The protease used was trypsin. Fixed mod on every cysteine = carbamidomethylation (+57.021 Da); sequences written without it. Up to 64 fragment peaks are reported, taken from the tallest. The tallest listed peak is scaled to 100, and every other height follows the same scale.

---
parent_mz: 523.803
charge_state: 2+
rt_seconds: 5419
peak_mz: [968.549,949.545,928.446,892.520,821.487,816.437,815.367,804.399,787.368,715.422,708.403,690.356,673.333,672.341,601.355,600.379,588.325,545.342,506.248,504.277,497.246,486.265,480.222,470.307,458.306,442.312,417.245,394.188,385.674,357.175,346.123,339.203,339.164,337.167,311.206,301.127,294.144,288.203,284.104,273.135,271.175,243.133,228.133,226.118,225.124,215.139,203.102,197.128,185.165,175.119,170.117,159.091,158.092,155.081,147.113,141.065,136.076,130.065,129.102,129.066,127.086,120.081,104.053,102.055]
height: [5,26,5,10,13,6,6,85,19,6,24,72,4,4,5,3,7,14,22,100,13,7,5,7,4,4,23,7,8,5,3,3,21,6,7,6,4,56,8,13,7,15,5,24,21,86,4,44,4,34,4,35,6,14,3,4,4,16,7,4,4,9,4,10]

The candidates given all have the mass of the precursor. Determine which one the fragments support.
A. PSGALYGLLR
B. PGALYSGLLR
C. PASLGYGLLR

B, which is PGALYSGLLR.

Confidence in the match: confident, 99%
Interpreted peaks: y1 175.119 | y2 288.203 | y4 458.306 | y5 545.342 | y6 708.403 | y7 821.487 | y8 892.520 | y9 949.545 | b2 155.081 | b3 226.118 | b4 339.203 | y1-NH3 158.092 | y2-NH3 271.175 | a2 127.086 | a4 311.206 | imm. Y 136.076